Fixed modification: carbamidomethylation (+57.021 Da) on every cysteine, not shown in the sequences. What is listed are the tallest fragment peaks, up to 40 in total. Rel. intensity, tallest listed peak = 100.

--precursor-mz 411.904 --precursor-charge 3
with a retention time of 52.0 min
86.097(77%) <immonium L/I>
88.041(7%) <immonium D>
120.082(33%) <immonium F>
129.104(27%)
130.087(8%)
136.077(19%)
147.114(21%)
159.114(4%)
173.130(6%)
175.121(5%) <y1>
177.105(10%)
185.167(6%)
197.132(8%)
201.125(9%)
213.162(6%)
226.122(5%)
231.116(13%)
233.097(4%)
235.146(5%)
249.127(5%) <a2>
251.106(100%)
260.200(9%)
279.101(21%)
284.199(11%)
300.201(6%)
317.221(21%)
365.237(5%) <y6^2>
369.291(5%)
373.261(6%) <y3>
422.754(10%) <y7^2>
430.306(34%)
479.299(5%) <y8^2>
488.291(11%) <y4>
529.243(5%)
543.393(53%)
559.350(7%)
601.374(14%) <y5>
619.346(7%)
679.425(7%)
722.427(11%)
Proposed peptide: EFLDKLDVVR
Probability: 95%
Chemical formula: C56H92N14O17
Calculated monoisotopic mass: 1232.6765 Da
Explained intensity: 28%
Cleavages seen: 7 of 9
From protein: 26S proteasome non-ATPase regulatory subunit 3 (PSMD3, O43242)
Residues: 219-228
Organism: Homo sapiens
Cleavage: one end was not made by the enzyme
Order taken from the database: E1-F2

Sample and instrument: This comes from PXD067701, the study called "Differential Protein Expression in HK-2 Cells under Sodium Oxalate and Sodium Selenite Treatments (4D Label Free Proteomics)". Biological source: Homo sapiens. Experimental condition: strain: HK-2; material: cells. The proteins underwent trypsin digestion. These are HCD spectra acquired on Q Exactive.